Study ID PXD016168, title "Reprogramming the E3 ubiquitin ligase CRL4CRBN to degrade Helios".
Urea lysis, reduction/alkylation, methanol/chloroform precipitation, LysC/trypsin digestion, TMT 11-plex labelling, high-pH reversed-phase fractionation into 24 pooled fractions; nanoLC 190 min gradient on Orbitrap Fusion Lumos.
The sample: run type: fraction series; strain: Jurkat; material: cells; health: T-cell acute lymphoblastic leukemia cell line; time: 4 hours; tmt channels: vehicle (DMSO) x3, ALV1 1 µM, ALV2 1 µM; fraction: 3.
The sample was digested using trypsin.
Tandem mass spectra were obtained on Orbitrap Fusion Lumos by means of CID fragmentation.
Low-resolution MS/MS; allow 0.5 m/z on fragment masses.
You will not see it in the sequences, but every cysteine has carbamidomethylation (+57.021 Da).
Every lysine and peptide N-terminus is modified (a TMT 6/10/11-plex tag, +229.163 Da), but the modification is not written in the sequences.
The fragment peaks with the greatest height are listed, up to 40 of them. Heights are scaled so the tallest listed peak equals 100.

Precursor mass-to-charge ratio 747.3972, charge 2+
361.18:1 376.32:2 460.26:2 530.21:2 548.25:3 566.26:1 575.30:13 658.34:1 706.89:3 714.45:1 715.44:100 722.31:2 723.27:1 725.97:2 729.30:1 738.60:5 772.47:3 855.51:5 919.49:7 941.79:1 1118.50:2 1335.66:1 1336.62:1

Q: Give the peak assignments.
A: y1 376.32, y5 772.47, y6 919.49, b1 361.18, b2 460.26, b3 575.30, b4 722.31, b8 1118.50, precursor-H2O++ 738.60

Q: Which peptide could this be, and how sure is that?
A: MVDM[+15.9949]PANNK
Probability: 99%

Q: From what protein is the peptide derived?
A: Methyltransferase-like 26 (METTL26, Q96S19), residues 189 to 197.

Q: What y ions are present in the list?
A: y1, y5 and y6.

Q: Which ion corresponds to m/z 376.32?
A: At m/z 376.32: y1, corresponding to the last residue (K), charge 1+.

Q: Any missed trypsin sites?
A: It has none.